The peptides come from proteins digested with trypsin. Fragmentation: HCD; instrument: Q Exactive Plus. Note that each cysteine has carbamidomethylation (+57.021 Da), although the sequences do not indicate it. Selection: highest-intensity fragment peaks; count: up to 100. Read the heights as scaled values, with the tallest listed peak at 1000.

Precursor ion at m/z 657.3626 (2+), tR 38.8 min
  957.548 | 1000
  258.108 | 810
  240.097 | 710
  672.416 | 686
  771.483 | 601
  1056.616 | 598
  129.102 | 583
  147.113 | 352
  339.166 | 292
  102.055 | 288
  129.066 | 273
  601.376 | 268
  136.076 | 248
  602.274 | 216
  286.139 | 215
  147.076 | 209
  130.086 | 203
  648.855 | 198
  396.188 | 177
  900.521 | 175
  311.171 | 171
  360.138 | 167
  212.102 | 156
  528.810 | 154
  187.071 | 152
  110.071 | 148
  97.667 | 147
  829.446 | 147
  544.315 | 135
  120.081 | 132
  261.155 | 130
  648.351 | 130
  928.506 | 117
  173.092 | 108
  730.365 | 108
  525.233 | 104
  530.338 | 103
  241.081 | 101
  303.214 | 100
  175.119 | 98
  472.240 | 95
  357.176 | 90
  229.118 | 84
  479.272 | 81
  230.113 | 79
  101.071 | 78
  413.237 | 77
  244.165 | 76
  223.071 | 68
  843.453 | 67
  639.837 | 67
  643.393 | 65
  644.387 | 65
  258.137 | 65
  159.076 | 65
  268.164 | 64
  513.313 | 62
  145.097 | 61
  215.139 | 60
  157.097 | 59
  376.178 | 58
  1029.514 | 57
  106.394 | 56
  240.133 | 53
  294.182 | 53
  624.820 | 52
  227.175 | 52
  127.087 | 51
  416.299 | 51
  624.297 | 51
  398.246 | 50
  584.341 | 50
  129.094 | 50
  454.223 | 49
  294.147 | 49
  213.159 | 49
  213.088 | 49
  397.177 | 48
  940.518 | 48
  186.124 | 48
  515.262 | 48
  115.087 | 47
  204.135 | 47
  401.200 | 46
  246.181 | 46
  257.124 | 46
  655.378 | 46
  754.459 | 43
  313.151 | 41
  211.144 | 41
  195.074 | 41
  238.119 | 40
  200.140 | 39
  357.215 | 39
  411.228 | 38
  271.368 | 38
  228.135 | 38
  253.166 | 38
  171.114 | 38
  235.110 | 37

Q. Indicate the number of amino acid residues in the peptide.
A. 12 residues long.

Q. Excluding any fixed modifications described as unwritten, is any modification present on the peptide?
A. No, none.

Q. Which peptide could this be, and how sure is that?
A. EQVGEVAANIRK
Confidence in the match: firm
Competing matches: -

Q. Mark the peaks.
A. 101.071 (imm(Q)); 102.055 (a1); 129.102 (y1-H2O); 130.086 (y1-NH3); 147.113 (y1); 157.097 (internal VG); 159.076 (internal GE-CO); 171.114 (internal VA); 187.071 (internal GE); 200.140 (internal QV-CO); 228.135 (internal QV); 229.118 (internal EV); 230.113 (a2); 240.097 (b2-H2O); 241.081 (b2-NH3); 257.124 (internal AAN); 258.108 (b2); 286.139 (internal VGE); 303.214 (y2); 339.166 (b3-H2O); 357.176 (b3); 396.188 (b4-H2O); 416.299 (y3); 479.272 (y9²⁺); 513.313 (y4-NH3); 525.233 (b5-H2O); 528.810 (y10²⁺); 530.338 (y4); 601.376 (y5); 624.297 (b6-H2O); 648.351 (parent-H2O²⁺); 648.855 (parent-NH3²⁺); 672.416 (y6); 754.459 (y7-NH3); 771.483 (y7); 900.521 (y8); 940.518 (y9-NH3); 957.548 (y9); 1056.616 (y10)

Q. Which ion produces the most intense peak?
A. m/z: 957.548 | Ion: y9 | Description: the last 9 residues (GEVAANIRK), charge 1+